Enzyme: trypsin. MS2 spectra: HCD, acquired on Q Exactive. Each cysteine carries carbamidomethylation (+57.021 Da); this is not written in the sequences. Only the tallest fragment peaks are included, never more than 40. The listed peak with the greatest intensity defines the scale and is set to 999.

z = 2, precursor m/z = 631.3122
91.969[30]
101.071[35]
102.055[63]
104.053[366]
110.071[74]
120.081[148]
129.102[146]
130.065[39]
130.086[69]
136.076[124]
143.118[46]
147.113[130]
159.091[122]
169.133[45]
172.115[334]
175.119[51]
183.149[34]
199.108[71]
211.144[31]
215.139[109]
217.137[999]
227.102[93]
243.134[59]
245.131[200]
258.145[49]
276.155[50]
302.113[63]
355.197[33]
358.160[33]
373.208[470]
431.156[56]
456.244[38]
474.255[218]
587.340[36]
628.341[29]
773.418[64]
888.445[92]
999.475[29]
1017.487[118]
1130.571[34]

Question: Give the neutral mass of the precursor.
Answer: With 1.00728 as the proton mass, (m/z − 1.00728) × 2 = 1260.610 Da.

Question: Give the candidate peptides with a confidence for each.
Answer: MLEDWITPEK
Posterior probability: 99%

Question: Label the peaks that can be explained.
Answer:
217.137 a_2
373.208 y_3
104.053 M immonium
474.255 y_4
245.131 b_2
129.102 y_1-H2O
147.113 y_1
159.091 W immonium
1017.487 y_8
215.139 IT internal
227.102 PE internal
888.445 y_7
199.108 TP internal
130.086 y_1-NH3
773.418 y_6
102.055 E immonium
302.113 DW internal
243.134 LE internal
431.156 EDW internal
276.155 y_2
258.145 y_2-H2O
456.244 y_4-H2O
587.340 y_5
1130.571 y_9
358.160 LED internal
355.197 y_3-H2O
999.475 y_8-H2O